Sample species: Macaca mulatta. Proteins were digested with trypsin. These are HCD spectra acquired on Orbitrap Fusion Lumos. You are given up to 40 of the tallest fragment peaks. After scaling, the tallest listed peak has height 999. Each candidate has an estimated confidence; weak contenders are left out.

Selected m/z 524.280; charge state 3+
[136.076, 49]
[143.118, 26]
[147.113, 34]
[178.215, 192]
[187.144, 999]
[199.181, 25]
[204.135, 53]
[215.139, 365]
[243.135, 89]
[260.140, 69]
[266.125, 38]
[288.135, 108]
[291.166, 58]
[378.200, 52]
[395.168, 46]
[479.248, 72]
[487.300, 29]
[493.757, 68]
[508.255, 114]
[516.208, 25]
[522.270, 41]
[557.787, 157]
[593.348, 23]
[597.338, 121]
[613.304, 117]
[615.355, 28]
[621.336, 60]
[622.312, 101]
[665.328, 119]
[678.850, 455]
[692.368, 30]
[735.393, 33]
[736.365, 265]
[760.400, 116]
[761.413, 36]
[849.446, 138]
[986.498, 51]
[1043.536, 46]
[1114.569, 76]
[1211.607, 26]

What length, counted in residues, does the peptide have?
Its length is 15 residues.

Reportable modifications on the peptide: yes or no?
No modification to report.

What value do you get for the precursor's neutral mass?
The m/z less the proton mass (1.00728), all multiplied by 3, is 1569.818 Da.

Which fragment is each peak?
147.113  y1 +K
204.135  y2 +G
291.166  y3 +S
378.200  y4 +S
479.248  y5 +T
665.328  y6 +W
736.365  y7 +A
849.446  y8 +I
986.498  y9 +H
493.757  y9^2
1043.536  y10 +G
522.270  y10^2
1114.569  y11 +A
557.787  y11^2
622.312  y12^2 +E
678.850  y13^2 +L
735.393  y14^2 +L
215.139  b2 +TL
613.304  y12-H2O^2
187.144  a2
243.135  int LE
260.140  int WT-CO
266.125  int AGH
288.135  int WT
395.168  int EAGH

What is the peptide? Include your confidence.
TLLEAGHIAWTSSGK (99%)

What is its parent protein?
Apolipoprotein B-100 (APOB, F7CEU1), residues 2908 to 2922; the same sequence is also encoded elsewhere (other genes: 1).

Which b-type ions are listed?
b2.

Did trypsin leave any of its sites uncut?
The peptide contains none.